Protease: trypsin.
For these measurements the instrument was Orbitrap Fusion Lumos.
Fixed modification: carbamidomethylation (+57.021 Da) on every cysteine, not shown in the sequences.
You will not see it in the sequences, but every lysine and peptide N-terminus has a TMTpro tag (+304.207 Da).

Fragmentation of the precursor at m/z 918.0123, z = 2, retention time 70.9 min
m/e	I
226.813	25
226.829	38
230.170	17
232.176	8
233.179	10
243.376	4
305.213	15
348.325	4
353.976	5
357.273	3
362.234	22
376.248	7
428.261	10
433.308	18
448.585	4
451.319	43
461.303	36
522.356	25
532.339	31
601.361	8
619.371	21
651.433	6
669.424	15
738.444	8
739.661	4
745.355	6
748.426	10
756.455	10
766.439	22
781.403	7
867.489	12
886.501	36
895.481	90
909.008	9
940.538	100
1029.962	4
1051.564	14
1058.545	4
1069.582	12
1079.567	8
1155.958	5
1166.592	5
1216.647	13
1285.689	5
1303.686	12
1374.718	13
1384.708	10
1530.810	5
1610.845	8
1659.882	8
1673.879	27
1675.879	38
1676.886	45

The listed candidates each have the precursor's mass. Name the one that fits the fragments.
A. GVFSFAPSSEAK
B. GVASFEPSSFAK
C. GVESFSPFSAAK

B.

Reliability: high
Explained peaks: [(940.538, "y6+"), (895.481, "b6+"), (451.319, "y1+"), (461.303, "b2+"), (532.339, "b3+"), (522.356, "y2+"), (362.234, "b1+"), (766.439, "b5+"), (619.371, "b4+"), (433.308, "a2+"), (305.213, "intact tag"), (669.424, "y3+"), (1051.564, "y7-H2O+"), (1374.718, "y10+"), (1216.647, "y8+"), (1069.582, "y7+"), (867.489, "a6+"), (1303.686, "y9+"), (756.455, "y4+"), (748.426, "b5-H2O+"), (1384.708, "b11+"), (909.008, "precursor-H2O++"), (1079.567, "b8+"), (738.444, "y4-H2O+"), (601.361, "b4-H2O+"), (1166.592, "b9+")]